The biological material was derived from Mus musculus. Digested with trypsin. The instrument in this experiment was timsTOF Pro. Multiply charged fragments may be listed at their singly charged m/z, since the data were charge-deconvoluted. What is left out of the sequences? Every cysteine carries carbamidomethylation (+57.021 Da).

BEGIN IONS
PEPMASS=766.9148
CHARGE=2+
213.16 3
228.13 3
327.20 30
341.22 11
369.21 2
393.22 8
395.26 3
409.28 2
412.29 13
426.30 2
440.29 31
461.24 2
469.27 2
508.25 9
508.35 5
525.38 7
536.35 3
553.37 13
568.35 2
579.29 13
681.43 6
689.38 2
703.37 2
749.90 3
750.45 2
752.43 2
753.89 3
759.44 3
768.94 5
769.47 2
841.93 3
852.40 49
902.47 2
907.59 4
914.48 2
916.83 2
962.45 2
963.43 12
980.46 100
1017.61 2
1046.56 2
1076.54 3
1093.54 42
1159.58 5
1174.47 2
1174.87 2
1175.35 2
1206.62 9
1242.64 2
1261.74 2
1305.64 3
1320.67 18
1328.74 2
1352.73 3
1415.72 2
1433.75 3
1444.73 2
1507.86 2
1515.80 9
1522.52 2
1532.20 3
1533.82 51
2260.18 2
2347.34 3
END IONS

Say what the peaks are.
{"y3 +AFR": 393.22, "y4 +D": 508.25, "y5 +A": 579.29, "y7 +SW": 852.40, "y8 +Q": 980.46, "y9 +I": 1093.54, "y10 +L": 1206.62, "y11 +N": 1320.67, "y12 +L": 1433.75, "b2 +VL": 213.16, "b3 +N": 327.20, "b4 +L": 440.29, "b5 +I": 553.37, "b6 +Q": 681.43, "y8-H2O": 962.45, "y8-NH3": 963.43, "b5-NH3": 536.35, "b7-H2O": 750.45, "a4": 412.29, "a5": 525.38, "internal-LN": 228.13, "internal-LNL": 341.22, "internal-NLIQ": 469.27}

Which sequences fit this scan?
* VLNLIQSWADAFR, 99%

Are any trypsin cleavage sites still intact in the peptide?
It has none.

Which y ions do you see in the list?
y3, y4, y5, y7, y8, y9, y10, y11 and y12.